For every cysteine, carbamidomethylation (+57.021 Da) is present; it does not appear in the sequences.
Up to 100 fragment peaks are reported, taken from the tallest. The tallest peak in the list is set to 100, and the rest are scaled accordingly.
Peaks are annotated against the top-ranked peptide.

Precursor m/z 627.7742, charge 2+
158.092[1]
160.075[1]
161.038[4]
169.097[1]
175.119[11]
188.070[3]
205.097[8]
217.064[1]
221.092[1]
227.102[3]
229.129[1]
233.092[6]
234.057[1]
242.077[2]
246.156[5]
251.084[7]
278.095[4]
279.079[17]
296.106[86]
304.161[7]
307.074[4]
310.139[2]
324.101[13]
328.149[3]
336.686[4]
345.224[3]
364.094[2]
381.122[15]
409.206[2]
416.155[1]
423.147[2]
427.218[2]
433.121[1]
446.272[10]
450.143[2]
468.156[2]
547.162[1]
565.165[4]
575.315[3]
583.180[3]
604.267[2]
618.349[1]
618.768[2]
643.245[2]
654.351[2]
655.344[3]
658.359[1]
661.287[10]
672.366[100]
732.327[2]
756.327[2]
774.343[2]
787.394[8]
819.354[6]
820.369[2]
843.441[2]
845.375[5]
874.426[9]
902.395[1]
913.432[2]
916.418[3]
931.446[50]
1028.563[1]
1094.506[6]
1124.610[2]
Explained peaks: 158.092: y1-NH3; 175.119: y1; 221.092: YG internal; 227.102: PE internal; 229.129: y2-NH3; 246.156: y2; 296.106: a2; 310.139: PET-H2O internal; 324.101: b2; 328.149: PET internal; 336.686: y6²⁺; 345.224: y3; 381.122: b3; 427.218: PETV internal; 446.272: y4; 450.143: b4-H2O; 468.156: b4; 565.165: b5-H2O; 575.315: y5; 583.180: b5; 618.768: p-H2O²⁺; 654.351: y6-H2O; 655.344: y6-NH3; 672.366: y6; 787.394: y7; 874.426: y8; 913.432: y9-H2O; 931.446: y9; 1094.506: y10
Candidate sequences:
1. CYGSDPETVAR (0.99)
Modified residues: only the fixed ones
Formula: C51H79N15O20S
Monoisotopic mass: 1253.5347 Da
Explained intensity: 75%
Cleavages seen: 10 of 10
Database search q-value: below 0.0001
From protein: beta-N-acetylhexosaminidase (SPO2502, Q5LQI8)
Protein positions: 138-148
Organism: Ruegeria pomeroyi
Residues whose order the peaks leave open: none
Likely interfering peptide: DYHGSTLAAM[Oxidation]SAGGQDER/3 at m/z 627.94, with 304.161: y2; 416.155: b3; 604.267: y5; 661.287: y6; 732.327: y7; 774.343: b7; 819.354: y8; 845.375: b8; 916.418: b9

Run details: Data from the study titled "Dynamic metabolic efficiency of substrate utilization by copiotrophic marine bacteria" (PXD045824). The study's record names Alteromonas macleodii and Ruegeria pomeroyi DSS-3. Sample details: strain: DSS-3; material: cells; medium: acetate. Digestion of the proteins employed trypsin. The data come from Orbitrap Fusion.